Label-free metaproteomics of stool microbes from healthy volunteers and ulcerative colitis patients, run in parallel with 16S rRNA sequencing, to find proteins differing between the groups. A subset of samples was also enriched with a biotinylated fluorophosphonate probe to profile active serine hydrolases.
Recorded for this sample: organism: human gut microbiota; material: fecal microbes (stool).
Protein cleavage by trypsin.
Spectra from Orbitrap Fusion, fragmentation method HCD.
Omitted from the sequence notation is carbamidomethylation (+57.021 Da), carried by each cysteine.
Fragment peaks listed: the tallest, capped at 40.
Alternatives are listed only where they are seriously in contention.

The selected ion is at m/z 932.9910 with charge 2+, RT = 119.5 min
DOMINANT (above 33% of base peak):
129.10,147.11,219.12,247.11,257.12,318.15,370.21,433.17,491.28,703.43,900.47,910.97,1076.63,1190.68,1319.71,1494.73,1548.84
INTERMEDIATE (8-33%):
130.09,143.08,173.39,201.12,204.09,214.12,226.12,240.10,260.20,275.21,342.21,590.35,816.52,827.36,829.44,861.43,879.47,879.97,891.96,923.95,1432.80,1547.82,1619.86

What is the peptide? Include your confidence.
M[+15.9949]VADLENPYILVTDKK
How sure: 99%

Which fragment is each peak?
147.11 (y(1)), 275.21 (y(2)), 491.28 (y(4)), 590.35 (y(5)), 703.43 (y(6)), 816.52 (y(7)), 1076.63 (y(9)), 1190.68 (y(10)), 1319.71 (y(11)), 1432.80 (y(12)), 1547.82 (y(13)), 247.11 (b(2)), 318.15 (b(3)), 433.17 (b(4)), 129.10 (y(1)-H2O), 130.09 (y(1)-NH3), 219.12 (a(2)), 201.12 (int. VT), 1548.84 (y(13) iso1)

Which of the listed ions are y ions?
y1, y2, y4, y5, y6, y7, y9, y10, y11, y12 and y13.

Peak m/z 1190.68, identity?
The peak at m/z 1190.68 is the ion y(10), which here means the last 10 residues (NPYILVTDKK), charge 1+.